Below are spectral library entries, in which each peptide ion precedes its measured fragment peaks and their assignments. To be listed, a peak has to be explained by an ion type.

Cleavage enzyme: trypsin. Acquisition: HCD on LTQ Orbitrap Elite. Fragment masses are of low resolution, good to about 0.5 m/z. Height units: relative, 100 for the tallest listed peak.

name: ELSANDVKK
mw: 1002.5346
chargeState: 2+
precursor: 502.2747
ms2:
  102.06: 2.4  # a1+
  129.10: 14.9  # y1-H2O+
  147.10: 13.9  # y1+
  215.18: 41.7  # a2+
  225.08: 7.9  # b2-H2O+
  243.17: 14.1  # b2+
  275.22: 10.2  # y2+
  312.15: 10.9  # b3-H2O+
  356.27: 4.0  # y3-H2O+
  374.27: 8.4  # y3+
  381.31: 27.1  # y7++
  383.28: 2.8  # b4-H2O+
  471.27: 2.3  # y4-H2O+
  487.24: 3.1  # a5+
  489.37: 4.8  # y4+
  493.39: 100.0  # parent-H2O++
  586.35: 4.1  # y5-NH3+
  603.40: 14.2  # y5+
  604.42: 3.4  # y5+ 13C
  612.30: 4.1  # b6-H2O+
  613.38: 2.1  # b6-H2O+ 13C
  657.38: 2.0  # y6-NH3+
  674.40: 15.2  # y6+
  675.39: 5.5  # y6+ 13C
  743.39: 3.7  # y7-H2O+
  761.45: 57.5  # y7+
  762.43: 19.0  # y7+ 13C
Est. probability: 99%

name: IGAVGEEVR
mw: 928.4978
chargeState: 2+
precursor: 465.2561
ms2:
  143.06: 45.7  # a2+
  171.09: 80.3  # b2+
  175.18: 20.7  # y1+
  224.24: 20.6  # b3-H2O+
  242.16: 57.0  # b3+
  274.15: 19.0  # y2+
  313.29: 35.5  # a4+
  341.12: 15.3  # b4+
  403.23: 24.6  # y3+
  456.38: 22.0  # parent-H2O++
  589.31: 100.0  # y5+
  590.27: 29.6  # y5+ 13C
  688.41: 57.8  # y6+
  689.44: 16.8  # y6+ 13C
  759.48: 30.3  # y7+
  816.45: 93.5  # y8+
  817.44: 33.9  # y8+ 13C
Est. probability: 99%

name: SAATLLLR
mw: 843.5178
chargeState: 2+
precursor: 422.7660
ms2:
  131.10: 99.7  # a2+
  159.06: 86.8  # b2+
  175.09: 25.3  # y1+
  230.17: 19.8  # b3+
  271.18: 10.8  # y2-NH3+
  288.23: 17.6  # y2+
  308.41: 9.8  # y5++
  313.17: 12.0  # b4-H2O+
  331.15: 8.7  # b4+
  384.28: 11.8  # y3-NH3+
  401.36: 47.6  # y3+
  402.39: 9.1  # y3+ 13C
  514.40: 44.8  # y4+
  515.36: 15.0  # y4+ 13C
  615.45: 72.8  # y5+
  616.43: 19.8  # y5+ 13C
  668.46: 19.3  # y6-H2O+
  686.47: 100.0  # y6+
  687.40: 34.1  # y6+ 13C
Est. probability: 99%

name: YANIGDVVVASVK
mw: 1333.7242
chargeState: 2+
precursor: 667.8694
ms2:
  147.07: 5.9  # y1+
  207.15: 42.3  # a2+
  228.16: 9.1  # y2-H2O+
  235.09: 41.1  # b2+
  246.19: 3.5  # y2+
  321.28: 3.2  # a3+
  333.20: 15.8  # y3+
  349.16: 62.7  # b3+
  350.10: 9.9  # b3+ 13C
  404.31: 18.6  # y4+
  434.24: 15.5  # a4+
  462.26: 5.2  # b4+
  503.30: 15.9  # y5+
  504.21: 4.0  # y5+ 13C
  602.44: 17.8  # y6+
  603.49: 3.3  # y6+ 13C
  701.42: 12.3  # y7+
  702.39: 4.6  # y7+ 13C
  816.50: 12.8  # y8+
  817.51: 4.4  # y8+ 13C
  855.47: 4.2  # y9-H2O+
  873.54: 100.0  # y9+
  874.53: 33.8  # y9+ 13C
  986.62: 20.2  # y10+
  987.59: 7.8  # y10+ 13C
  1083.62: 4.9  # y11-NH3+
  1100.75: 21.1  # y11+
  1101.65: 11.1  # y11+ 13C
  1154.65: 3.0  # y12-NH3+
Est. probability: 99%